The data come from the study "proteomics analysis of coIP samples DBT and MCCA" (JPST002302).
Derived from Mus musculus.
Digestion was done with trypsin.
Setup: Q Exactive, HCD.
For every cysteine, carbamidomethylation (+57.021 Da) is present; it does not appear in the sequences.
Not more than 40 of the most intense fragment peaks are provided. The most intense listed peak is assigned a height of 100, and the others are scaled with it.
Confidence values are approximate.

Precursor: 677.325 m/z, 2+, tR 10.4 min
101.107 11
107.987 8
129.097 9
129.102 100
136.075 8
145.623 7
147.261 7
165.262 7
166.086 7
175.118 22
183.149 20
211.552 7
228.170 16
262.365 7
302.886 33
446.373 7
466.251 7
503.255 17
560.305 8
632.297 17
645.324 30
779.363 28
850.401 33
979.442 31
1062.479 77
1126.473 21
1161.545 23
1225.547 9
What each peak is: {"y1 +R": 175.118, "y4 +QAE": 503.255, "y5 +E": 632.297, "y6 +F": 779.363, "y7 +A": 850.401, "y9 +M[Oxidation]E": 1126.473, "y10 +V": 1225.547, "b2 +KV": 228.170, "b8": 979.442, "y9-CH4SO": 1062.479, "y10-CH4SO": 1161.545, "a1": 101.107, "precursor-CH4SO++": 645.324}
Suggested sequence: KVM[Oxidation]EAFEQAER
Conf.: almost certain
PTMs: oxidation on M3
Elemental formula: C57H92N16O20S
Theoretical neutral mass: 1352.6395 Da
Intensity explained: 58%
Bonds covered: 8 of 10
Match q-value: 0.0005
Protein: 2-oxoisovalerate dehydrogenase subunit alpha, mitochondrial (Bckdha, P50136)
Residues: 386-396
Taxon: Mus musculus
Precursor neutral mass: 1352.635 Da
Order not shown by the fragments: M3-E4, A9-E10